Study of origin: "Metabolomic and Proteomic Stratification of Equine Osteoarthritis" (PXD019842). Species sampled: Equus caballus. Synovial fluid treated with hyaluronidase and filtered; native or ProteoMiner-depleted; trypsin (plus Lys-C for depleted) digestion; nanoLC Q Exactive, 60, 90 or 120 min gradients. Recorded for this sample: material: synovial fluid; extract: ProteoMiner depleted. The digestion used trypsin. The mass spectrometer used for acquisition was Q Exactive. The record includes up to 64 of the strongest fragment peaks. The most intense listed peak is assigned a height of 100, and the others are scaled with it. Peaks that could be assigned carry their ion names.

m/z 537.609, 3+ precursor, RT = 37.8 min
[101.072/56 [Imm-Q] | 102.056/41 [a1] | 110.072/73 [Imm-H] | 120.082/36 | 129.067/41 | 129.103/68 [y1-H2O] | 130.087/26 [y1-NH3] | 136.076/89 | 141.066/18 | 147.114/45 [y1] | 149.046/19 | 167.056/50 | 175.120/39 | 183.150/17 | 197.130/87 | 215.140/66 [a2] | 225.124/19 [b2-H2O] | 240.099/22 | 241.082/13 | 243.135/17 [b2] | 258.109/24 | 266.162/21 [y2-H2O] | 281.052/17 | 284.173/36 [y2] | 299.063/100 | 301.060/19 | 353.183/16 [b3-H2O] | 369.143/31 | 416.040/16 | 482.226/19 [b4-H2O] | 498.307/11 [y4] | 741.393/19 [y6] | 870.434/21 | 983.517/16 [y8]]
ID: ELQEQLENETLHK (99%)
Chemical formula: C68H111N19O26; Calculated monoisotopic mass: 1609.7948 Da; Intensity explained: 45%; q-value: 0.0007; Protein match: Shootin-1 (SHTN1, A0A9L0SHK6); Protein positions: 285-297; Observed mass: 1609.805 Da; Order not fixed by the main ion series: E1-L2, Q3-Q5, L6-E7, N8-E9, T10-L11